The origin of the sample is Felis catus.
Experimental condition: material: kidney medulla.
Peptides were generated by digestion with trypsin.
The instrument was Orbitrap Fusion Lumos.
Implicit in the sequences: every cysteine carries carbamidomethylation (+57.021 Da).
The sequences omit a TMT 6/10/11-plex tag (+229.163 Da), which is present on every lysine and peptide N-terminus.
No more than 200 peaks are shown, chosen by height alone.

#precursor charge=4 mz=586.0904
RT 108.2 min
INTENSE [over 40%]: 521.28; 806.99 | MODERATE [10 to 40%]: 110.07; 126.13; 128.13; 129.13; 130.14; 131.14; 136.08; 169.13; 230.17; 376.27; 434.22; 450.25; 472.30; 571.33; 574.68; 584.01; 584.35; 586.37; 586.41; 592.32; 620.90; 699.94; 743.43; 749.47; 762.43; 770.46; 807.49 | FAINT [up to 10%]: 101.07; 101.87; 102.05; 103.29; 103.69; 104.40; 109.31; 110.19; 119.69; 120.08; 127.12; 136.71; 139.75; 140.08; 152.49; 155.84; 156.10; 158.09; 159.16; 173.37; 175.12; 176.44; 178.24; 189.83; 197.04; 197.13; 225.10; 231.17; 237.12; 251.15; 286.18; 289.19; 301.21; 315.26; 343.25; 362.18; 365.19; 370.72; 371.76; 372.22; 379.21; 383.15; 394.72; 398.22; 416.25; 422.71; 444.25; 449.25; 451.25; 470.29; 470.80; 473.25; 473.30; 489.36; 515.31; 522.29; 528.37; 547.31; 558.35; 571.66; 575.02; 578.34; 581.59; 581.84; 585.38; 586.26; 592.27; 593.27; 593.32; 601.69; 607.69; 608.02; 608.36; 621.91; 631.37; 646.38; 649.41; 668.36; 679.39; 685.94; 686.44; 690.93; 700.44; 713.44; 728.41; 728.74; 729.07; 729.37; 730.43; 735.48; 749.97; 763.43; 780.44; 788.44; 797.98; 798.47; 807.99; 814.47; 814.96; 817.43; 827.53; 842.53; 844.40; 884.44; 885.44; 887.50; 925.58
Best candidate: LELQGIKGTVDHAAAFGR
P(correct): 99%
Modified residues: only the fixed ones
Formula: C99[13C]8H175N27[15N]2O29
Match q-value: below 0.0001
Protein: VOC domain-containing protein (CALB2, A0ABI8ANG1)
Observed mass: 2340.332 Da
Order not fixed by the main ion series: L3-Q4, I6-K7, F16-G17
Fragment annotation: immonium Q at 101.07; immonium E at 102.05; immonium H at 110.07; immonium F at 120.08; tag reporter at 126.13; tag reporter at 127.12; tag reporter at 128.13; tag reporter at 129.13; tag reporter at 130.14; tag reporter at 131.14; y1-NH3 at 158.09; y1 at 175.12; intact tag at 230.17; intact tag iso1 at 231.17; a1 at 315.26; b1 at 343.25; y3-NH3 at 362.18; y7²⁺ at 365.19; y3 at 379.21; y8²⁺ at 422.71; y4 at 450.25; y4 iso1 at 451.25; b2 at 472.30; b2 iso1 at 473.30; y5 at 521.28; y5 iso1 at 522.29; int(GIK) at 528.37; precursor-H2O⁴⁺ at 581.59; precursor-NH3⁴⁺ at 581.84; b12³⁺ at 584.01; b12³⁺ iso1 at 584.35; y6 at 592.32; y6 iso1 at 593.32; b13³⁺ at 607.69; b13³⁺ iso1 at 608.02; b13³⁺ iso2 at 608.36; b7²⁺ at 620.90; b14³⁺ at 631.37; b8²⁺ at 649.41; b9-H2O²⁺ at 690.93; b9²⁺ at 699.94; b9²⁺ iso1 at 700.44; b4 at 713.44; y7 at 729.37; b10²⁺ at 749.47; b10²⁺ iso1 at 749.97; b5 at 770.46; b11-H2O²⁺ at 797.98; b11-NH3²⁺ at 798.47; b11²⁺ at 806.99; b11²⁺ iso1 at 807.49; b11²⁺ iso2 at 807.99; y14²⁺ at 814.96; y8 at 844.40